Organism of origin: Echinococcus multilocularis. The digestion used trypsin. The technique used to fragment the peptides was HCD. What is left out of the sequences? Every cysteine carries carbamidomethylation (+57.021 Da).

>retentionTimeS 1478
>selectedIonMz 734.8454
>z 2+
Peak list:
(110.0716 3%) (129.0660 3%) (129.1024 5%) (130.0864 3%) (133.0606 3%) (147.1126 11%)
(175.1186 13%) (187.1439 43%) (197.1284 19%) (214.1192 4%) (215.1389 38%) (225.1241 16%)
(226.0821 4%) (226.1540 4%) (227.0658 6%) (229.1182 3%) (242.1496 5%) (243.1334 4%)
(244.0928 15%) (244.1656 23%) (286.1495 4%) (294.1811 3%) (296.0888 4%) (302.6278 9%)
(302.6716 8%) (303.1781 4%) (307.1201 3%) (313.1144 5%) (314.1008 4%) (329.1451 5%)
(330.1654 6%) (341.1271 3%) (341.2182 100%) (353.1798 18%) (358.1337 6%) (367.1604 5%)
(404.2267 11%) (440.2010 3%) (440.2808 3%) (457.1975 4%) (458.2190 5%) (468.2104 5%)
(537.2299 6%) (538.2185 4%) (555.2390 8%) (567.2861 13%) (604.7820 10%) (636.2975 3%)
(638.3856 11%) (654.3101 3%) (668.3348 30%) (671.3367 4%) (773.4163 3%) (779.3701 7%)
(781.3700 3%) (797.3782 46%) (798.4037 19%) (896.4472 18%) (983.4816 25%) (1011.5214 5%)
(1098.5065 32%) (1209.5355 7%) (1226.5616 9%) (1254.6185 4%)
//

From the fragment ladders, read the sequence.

From precursor m/z 734.8454 and charge 2+, the neutral mass comes to 1467.676 Da.

y fragments, read from the C-terminus, starting with one water and one proton (19.018):
y1 175.1186: +156.1008 = R
y2 303.1781: +128.0595 = Q
y3 404.2267: +101.0486 = T
y4 567.2861: +163.0594 = Y
y5 668.3348: +101.0487 = T
y6 797.3782: +129.0434 = E
y7 896.4472: +99.0690 = V
y8 983.4816: +87.0344 = S
y9 1098.5065: +115.0249 = D
y10 1226.5616: +128.0551 = Q
From the final y ion to the whole peptide (MH+): 242.12 = a mass that would fit E + L/I, or K + N

That gives {242.12}QDSVETYTQR; these steps do not settle the rest.

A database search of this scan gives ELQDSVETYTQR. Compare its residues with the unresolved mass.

242.12 Da is EL, whose residues add up to 242.127.
The peptide's calculated mass is 1467.684 Da.

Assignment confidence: good, 90%
Matched peaks: y1 = 175.1186 | y2 = 303.1781 | y3 = 404.2267 | y4 = 567.2861 | y5 = 668.3348 | y6 = 797.3782 | y7 = 896.4472 | y8 = 983.4816 | y9 = 1098.5065 | y10 = 1226.5616 | b2 = 243.1334 | y2-NH3 = 286.1495 | y6-H2O = 779.3701 | y10-NH3 = 1209.5355 | y10-H2O(2+) = 604.7820 | b2-H2O = 225.1241 | b3-H2O = 353.1798 | b4-H2O = 468.2104 | b5-H2O = 555.2390 | b6-H2O = 654.3101 | a2 = 215.1389 | int. VE = 229.1182 | int. LQ = 242.1496 | int. QD = 244.0928
Further peaks fit a co-eluting peptide: TLDQNVCPTVPPK (2+, m/z 734.88): y1 = 147.1126 | y2 = 244.1656 | b3 = 330.1654 | y3 = 341.2182 | y6 = 638.3856 | b6 = 671.3367 | y11 = 1254.6185